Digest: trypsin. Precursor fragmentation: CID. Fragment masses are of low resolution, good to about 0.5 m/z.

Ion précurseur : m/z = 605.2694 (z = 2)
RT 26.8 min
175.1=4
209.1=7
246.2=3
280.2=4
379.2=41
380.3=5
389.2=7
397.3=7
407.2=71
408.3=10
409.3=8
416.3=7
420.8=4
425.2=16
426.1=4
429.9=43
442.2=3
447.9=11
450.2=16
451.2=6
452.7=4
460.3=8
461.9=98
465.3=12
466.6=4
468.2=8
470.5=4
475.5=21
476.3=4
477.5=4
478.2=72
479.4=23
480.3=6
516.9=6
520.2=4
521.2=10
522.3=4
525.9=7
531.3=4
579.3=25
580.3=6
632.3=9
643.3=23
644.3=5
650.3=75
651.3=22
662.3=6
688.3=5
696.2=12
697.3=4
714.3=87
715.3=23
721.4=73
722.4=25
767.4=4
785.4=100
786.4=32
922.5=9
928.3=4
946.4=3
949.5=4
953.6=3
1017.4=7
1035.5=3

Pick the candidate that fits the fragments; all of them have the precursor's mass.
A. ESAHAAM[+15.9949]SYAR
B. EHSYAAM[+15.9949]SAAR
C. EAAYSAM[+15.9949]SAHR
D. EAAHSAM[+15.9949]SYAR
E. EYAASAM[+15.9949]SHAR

Pick A, ESAHAAM[+15.9949]SYAR.

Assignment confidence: 99%
Identified fragments: 175.1 = y1, 246.2 = y2, 397.3 = a4, 407.2 = b4-H2O, 408.3 = b4-H2O isotope, 425.2 = b4, 426.1 = b4 isotope, 461.9 = y8²⁺, 468.2 = a5, 478.2 = b5-H2O or y4-H2O, 643.3 = y5, 644.3 = y5 isotope, 696.2 = b7-H2O, 714.3 = y6, 715.3 = y6 isotope, 767.4 = y7-H2O, 785.4 = y7, 786.4 = y7 isotope, 922.5 = y8, 946.4 = b9-H2O, 1017.4 = b10-H2O, 1035.5 = b10